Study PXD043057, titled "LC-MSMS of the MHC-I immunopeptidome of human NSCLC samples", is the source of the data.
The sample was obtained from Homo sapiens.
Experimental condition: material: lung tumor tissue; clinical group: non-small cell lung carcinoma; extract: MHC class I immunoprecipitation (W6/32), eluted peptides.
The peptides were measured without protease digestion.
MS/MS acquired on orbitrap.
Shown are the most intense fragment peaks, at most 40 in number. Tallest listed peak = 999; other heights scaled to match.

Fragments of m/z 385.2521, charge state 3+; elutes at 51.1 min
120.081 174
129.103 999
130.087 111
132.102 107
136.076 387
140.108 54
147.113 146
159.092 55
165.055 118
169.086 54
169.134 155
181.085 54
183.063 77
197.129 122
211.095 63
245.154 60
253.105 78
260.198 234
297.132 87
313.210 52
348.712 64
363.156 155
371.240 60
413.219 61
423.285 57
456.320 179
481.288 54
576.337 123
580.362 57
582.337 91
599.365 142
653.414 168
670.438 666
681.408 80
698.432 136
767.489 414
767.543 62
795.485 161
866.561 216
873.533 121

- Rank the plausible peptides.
  1. RVKTNVPVKL	high, 99%

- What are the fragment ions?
  y1 = 132.102, y2 = 260.198, y4 = 456.320, b5 = 599.365, b6 = 698.432, b7 = 795.485, b5-NH3 = 582.337, b6-NH3 = 681.408, a6 = 670.438, a7 = 767.489

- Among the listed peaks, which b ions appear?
  b5, b6 and b7.